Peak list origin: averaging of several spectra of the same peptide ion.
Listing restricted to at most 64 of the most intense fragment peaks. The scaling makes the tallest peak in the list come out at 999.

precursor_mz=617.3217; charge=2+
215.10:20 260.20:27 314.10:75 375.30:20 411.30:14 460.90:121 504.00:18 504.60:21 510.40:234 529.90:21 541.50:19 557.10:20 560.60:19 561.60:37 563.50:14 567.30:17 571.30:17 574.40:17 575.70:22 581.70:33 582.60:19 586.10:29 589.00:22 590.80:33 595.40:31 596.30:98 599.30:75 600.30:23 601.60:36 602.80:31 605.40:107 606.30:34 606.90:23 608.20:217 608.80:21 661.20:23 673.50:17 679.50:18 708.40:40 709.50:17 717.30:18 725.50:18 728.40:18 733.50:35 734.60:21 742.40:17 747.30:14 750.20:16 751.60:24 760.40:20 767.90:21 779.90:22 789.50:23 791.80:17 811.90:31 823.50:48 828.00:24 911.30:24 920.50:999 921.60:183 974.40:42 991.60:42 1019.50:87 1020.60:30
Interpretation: VDVPDFSVDLK (confidence 99%)
Modified residues: none | Chemical formula: C56H88N12O19 | Calculated mass: 1232.6289 Da | Matched intensity: 62% | Protein match: MAP kinase kinase kinase wis4 (wis4, O14299) | Species: Schizosaccharomyces pombe
Identified fragments: {"y(2)": 260.20, "y(3)": 375.30, "y(6)": 708.40, "y(7)": 823.50, "y(8)": 920.50, "y(8)++": 460.90, "y(9)": 1019.50, "y(9)++": 510.40, "b(2)": 215.10, "b(3)": 314.10, "b(7)": 760.40, "b(9)": 974.40, "parent-H2O++": 608.20, "y(6) iso1": 709.50, "y(8) iso1": 921.60, "y(9) iso1": 1020.60}

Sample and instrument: Derived from Schizosaccharomyces pombe. Fragmentation type: CID. Fragment m/z values are accurate only to about 0.5.